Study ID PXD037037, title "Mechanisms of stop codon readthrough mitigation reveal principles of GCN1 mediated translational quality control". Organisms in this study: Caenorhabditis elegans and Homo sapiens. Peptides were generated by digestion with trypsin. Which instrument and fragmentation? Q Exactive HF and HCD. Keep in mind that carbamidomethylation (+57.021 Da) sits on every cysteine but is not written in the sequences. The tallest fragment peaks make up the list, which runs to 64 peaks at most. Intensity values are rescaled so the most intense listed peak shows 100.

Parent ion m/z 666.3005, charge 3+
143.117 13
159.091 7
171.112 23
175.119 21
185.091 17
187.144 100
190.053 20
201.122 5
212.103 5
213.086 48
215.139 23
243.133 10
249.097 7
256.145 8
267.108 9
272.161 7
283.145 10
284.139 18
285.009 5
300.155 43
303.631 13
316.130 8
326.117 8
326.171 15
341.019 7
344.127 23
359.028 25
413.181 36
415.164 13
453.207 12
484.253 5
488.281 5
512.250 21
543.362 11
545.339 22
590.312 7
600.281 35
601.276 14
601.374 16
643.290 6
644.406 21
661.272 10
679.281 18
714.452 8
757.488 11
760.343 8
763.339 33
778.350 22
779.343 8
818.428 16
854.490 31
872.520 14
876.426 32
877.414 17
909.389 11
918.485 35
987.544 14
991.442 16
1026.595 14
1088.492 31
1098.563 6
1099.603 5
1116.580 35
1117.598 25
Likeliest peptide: EHPWEVMPDLYFYRD [99%]
Modifications: none
Calculated mass: 1995.8825 Da
Share of listed intensity explained: 31%
Residues whose order the peaks leave open: E1-H2, P3-E5, Y13-D15
Fragment assignments: immonium W at 159.091; b(2)-H2O at 249.097; b(2) at 267.108; internal PDL at 326.171; internal MPD at 344.127; internal PWE at 413.181; y(3) at 453.207; internal PWEV at 512.250; y(4) at 600.281; internal PWEVM at 643.290; b(5)-H2O at 661.272; b(5) at 679.281; b(6)-H2O at 760.343; y(5) at 763.339; b(6) at 778.350; y(6) at 876.426; b(7) at 909.389; y(7) at 991.442; y(8) at 1088.492